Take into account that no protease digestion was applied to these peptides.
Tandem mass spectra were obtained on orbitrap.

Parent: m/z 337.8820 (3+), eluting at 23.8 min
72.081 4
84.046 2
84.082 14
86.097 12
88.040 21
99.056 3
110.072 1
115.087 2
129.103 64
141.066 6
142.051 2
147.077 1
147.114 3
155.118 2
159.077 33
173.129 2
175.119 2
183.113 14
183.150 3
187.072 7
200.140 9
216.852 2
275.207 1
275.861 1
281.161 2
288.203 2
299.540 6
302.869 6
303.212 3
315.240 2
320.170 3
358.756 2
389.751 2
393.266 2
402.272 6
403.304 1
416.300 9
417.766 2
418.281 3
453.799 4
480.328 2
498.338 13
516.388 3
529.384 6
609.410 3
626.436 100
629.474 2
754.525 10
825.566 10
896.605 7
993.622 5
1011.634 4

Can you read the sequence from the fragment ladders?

Since the precursor at m/z 337.8820 has charge 3+, its neutral mass is 1010.624 Da.

Take water plus a proton (19.018) as the start and read the y series from the C-terminus:
y1 147.114: +128.096 = K
y2 303.212: +156.098 = R
y3 416.300: +113.088 = L/I
y4 529.384: +113.084 = L/I
y5 626.436: +97.052 = P
y6 754.525: +128.089 = K
y7 825.566: +71.041 = A
y8 896.605: +71.039 = A
Interval from the last y ion to the full peptide (MH+): 115.03 = D

Match: DAAKPLLRK, calculated mass 1010.624 Da. The ladders do not distinguish L from I.

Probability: 0.99
Peak annotations:
84.08	immonium K-NH3
86.10	immonium L/I
88.04	a_1
129.10	y_1-H2O
147.11	y_1
159.08	a_2
187.07	b_2
200.14	y_3-NH3^2+
275.86	y_7^3+
299.54	y_8^3+
303.21	y_2
416.30	y_3
480.33	PLLR internal
529.38	y_4
609.41	y_5-NH3
626.44	y_5
754.53	y_6
825.57	y_7
896.61	y_8
1011.63	precursor